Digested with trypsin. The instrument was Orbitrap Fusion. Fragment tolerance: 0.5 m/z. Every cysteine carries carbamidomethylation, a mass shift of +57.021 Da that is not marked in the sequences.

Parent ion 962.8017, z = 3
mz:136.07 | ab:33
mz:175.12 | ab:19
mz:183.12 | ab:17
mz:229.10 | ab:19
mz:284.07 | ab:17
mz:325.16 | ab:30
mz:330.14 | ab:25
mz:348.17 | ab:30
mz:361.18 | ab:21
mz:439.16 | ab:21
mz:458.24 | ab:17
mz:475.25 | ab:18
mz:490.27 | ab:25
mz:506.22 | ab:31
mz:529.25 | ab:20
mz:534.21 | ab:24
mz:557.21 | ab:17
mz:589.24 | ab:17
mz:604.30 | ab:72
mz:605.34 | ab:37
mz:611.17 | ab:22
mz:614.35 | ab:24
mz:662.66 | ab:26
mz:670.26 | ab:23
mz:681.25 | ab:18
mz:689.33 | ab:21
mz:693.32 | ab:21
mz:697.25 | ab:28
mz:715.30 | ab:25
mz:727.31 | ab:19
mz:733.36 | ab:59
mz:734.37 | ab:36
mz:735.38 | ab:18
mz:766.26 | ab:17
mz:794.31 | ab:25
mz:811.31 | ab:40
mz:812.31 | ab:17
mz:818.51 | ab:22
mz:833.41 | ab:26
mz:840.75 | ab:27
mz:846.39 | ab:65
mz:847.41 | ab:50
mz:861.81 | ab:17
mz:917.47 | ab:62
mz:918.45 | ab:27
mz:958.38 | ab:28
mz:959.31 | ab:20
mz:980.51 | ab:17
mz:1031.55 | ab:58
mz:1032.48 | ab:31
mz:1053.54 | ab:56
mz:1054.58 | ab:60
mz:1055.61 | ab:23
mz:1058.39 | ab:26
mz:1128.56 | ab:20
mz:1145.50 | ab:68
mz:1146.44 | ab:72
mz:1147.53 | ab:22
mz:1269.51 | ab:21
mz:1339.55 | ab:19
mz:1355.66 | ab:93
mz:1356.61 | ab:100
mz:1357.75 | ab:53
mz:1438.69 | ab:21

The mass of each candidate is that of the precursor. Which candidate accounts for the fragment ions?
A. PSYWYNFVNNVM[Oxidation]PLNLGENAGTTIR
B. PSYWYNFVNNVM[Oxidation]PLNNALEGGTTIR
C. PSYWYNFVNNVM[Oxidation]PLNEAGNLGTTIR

Candidate B. Matched b and y fragment ions: 12 for A, 14 for B and 10 for C.

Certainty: 99%
Fragment ions: 175.12 y1; 490.27 y4; 604.30 y6; 733.36 y7; 846.39 y8; 917.47 y9; 1031.55 y10; 1145.50 y11; 1355.66 y13; 348.17 b3; 534.21 b4; 697.25 b5; 811.31 b6; 958.38 b7; 766.26 b12++; 1356.61 b24++; 715.30 y7-H2O; 1128.56 y11-NH3; 330.14 b3-H2O; 794.31 b6-NH3; 506.22 a4; 529.25 y5-H2O or b8++; 136.07 imm(Y); 605.34 y6 isotope; 734.37 y7 isotope; 812.31 b6 isotope; 918.45 y9 isotope; 959.31 b7 isotope; 1032.48 y10 isotope